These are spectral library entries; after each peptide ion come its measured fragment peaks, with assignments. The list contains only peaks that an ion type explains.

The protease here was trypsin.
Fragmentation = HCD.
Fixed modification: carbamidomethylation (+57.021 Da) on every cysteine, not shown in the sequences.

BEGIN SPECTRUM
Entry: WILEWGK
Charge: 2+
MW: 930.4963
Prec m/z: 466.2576
M/Z,rel. int.,label
129.103,0.19,y1-H2O+
130.087,0.10,y1-NH3+
147.113,0.30,y1+
159.092,1.00,immonium W
204.134,0.30,y2+
243.134,0.11,int(LE)
272.176,0.86,a2+
300.170,0.10,b2+
356.220,0.08,int(ILE)
390.214,0.67,y3+
486.233,0.10,int(LEWG)
501.248,0.16,y4-H2O+
519.261,0.15,y4+
632.342,0.55,y5+
745.424,0.28,y6+
END SPECTRUM
Probability: 98%

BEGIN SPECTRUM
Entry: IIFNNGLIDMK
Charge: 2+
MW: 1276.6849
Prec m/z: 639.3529
M/Z,rel. int.,label
147.113,0.12,y1+
199.181,1.00,a2+
201.123,0.09,int(ID-CO)
227.176,0.41,b2+
229.118,0.08,int(ID)
262.120,0.04,int(FN)
278.154,0.08,y2+
342.203,0.05,int(LID)
393.180,0.06,y3+
506.264,0.06,y4+
676.371,0.07,y6+
790.418,0.08,y7+
904.454,0.10,y8+
1051.523,0.29,y9+
1164.609,0.05,y10+
END SPECTRUM
Probability: 99%

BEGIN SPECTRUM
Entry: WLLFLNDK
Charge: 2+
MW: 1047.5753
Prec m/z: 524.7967
M/Z,rel. int.,label
120.081,1.00,immonium F
129.103,0.32,y1-H2O+
130.087,0.17,y1-NH3+
147.114,0.13,y1+
159.092,0.83,immonium W
233.167,0.17,int(LF-CO)
261.161,0.23,int(LF)
272.176,0.64,a2+
300.171,0.18,b2+
376.183,0.34,y3+
489.266,0.24,y4+
636.338,0.42,y5+
749.420,0.53,y6+
862.510,0.40,y7+
END SPECTRUM
Probability: 99%